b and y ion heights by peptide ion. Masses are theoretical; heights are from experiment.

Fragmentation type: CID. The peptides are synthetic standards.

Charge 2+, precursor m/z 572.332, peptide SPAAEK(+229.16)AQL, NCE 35
m/z=506.785, I=100 <b8++>
m/z=884.504, I=28 <b7>
m/z=813.467, I=21 <b6>
m/z=688.456, I=16 <y4>
m/z=442.756, I=15 <b7++>
m/z=817.498, I=15 <y5>
m/z=528.816, I=13 <y8++>
m/z=407.237, I=12 <b6++>
m/z=456.209, I=9 <b5>
m/z=480.290, I=9 <y7++>
m/z=888.535, I=9 <y6>
m/z=256.129, I=6 <b3>
m/z=260.160, I=6 <y2>
m/z=327.166, I=6 <b4>
m/z=331.198, I=5 <y3>
m/z=444.771, I=5 <y6++>
m/z=959.572, I=3 <y7>
m/z=185.092, I=2 <b2>
m/z=409.253, I=2 <y5++>

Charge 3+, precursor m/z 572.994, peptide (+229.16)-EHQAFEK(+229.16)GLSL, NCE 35
m/z=348.187, I=100 <b4++>
m/z=664.872, I=79 <b7++>
m/z=312.669, I=68 <b3++>
m/z=486.243, I=53 <b6++>
m/z=496.272, I=44 <b2>
m/z=421.722, I=38 <b5++>
m/z=746.497, I=24 <y5>
m/z=749.925, I=24 <b9++>
m/z=875.540, I=24 <y6>
m/z=693.383, I=21 <b8++>
m/z=695.367, I=18 <b4>
m/z=1022.608, I=18 <y7>
m/z=219.134, I=9 <y2>
m/z=611.356, I=9 <y9++>
m/z=624.330, I=9 <b3>
m/z=359.213, I=6 <b1>
m/z=438.274, I=6 <y6++>
m/z=511.808, I=6 <y7++>
m/z=1093.646, I=6 <y8>
m/z=389.239, I=3 <y4>
m/z=793.441, I=3 <b10++>
m/z=842.436, I=3 <b5>

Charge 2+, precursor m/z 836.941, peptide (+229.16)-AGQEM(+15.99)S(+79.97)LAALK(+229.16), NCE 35
m/z=376.276, I=100 <y1>
m/z=744.518, I=65 <y5>
m/z=560.397, I=60 <y3>
m/z=1297.606, I=48 <b10>
m/z=631.434, I=45 <y4>
m/z=489.360, I=43 <y2>
m/z=615.330, I=39 <b4>
m/z=1113.485, I=37 <b8>
m/z=762.365, I=29 <b5>
m/z=1184.522, I=21 <b9>
m/z=911.516, I=16 <y6>
m/z=486.287, I=15 <b3>
m/z=1058.552, I=15 <y7>
m/z=929.364, I=13 <b6>
m/z=358.229, I=9 <b2>
m/z=301.207, I=8 <b1>
m/z=1372.674, I=7 <y10>
m/z=686.841, I=4 <y10++>
m/z=1042.448, I=4 <b7>
m/z=658.330, I=3 <y9++>
m/z=1187.594, I=3 <y8>
m/z=594.301, I=2 <y8++>
m/z=1315.653, I=1 <y9>

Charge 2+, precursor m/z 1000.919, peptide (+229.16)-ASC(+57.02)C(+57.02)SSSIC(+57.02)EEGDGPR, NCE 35
m/z=1672.645, I=100 <b13>
m/z=329.193, I=62 <y3>
m/z=1500.597, I=20 <b11>
m/z=1371.554, I=18 <b10>
m/z=969.397, I=17 <b7>
m/z=1082.481, I=16 <b8>
m/z=919.357, I=13 <y8>
m/z=501.242, I=12 <y5>
m/z=630.284, I=12 <y6>
m/z=882.365, I=11 <b6>
m/z=1700.631, I=10 <y15>
m/z=795.333, I=8 <b5>
m/z=1119.474, I=8 <y10>
m/z=1206.505, I=8 <y11>
m/z=1242.511, I=8 <b9>
m/z=1293.538, I=8 <y12>
m/z=708.301, I=6 <b4>
m/z=1453.568, I=6 <y13>
m/z=759.327, I=5 <y7>
m/z=1032.442, I=5 <y9>
m/z=548.270, I=4 <b3>
m/z=1613.599, I=4 <y14>
m/z=388.239, I=3 <b2>
m/z=1557.618, I=3 <b12>
m/z=1729.667, I=3 <b14>
m/z=1826.719, I=3 <b15>
m/z=301.207, I=2 <b1>

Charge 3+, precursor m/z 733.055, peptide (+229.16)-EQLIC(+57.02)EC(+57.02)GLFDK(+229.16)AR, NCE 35
m/z=598.326, I=100 <y8++>
m/z=713.440, I=99 <b4>
m/z=302.211, I=94 <y3++>
m/z=600.355, I=62 <b3>
m/z=1012.023, I=56 <b13++>
m/z=1002.513, I=51 <b6>
m/z=919.976, I=48 <y13++>
m/z=799.405, I=39 <y11++>
m/z=976.505, I=37 <b12++>
m/z=487.271, I=36 <b2>
m/z=1594.744, I=35 <b11>
m/z=603.414, I=34 <y3>
m/z=359.213, I=33 <b1>
m/z=865.509, I=27 <y5>
m/z=873.470, I=22 <b5>
m/z=742.863, I=20 <y10++>
m/z=1035.615, I=20 <y7>
m/z=518.311, I=19 <y7++>
m/z=855.947, I=19 <y12++>
m/z=1219.565, I=18 <b8>
m/z=718.441, I=15 <y4>
m/z=662.848, I=11 <y9++>
m/z=489.800, I=10 <y6++>
m/z=1332.649, I=10 <b9>
m/z=1195.646, I=9 <y8>
m/z=1484.719, I=9 <y10>
m/z=433.258, I=8 <y5++>
m/z=1162.543, I=7 <b7>
m/z=1324.688, I=6 <y9>
m/z=978.593, I=5 <y6>
m/z=1597.803, I=5 <y11>
m/z=246.156, I=3 <y2>
m/z=1479.717, I=3 <b10>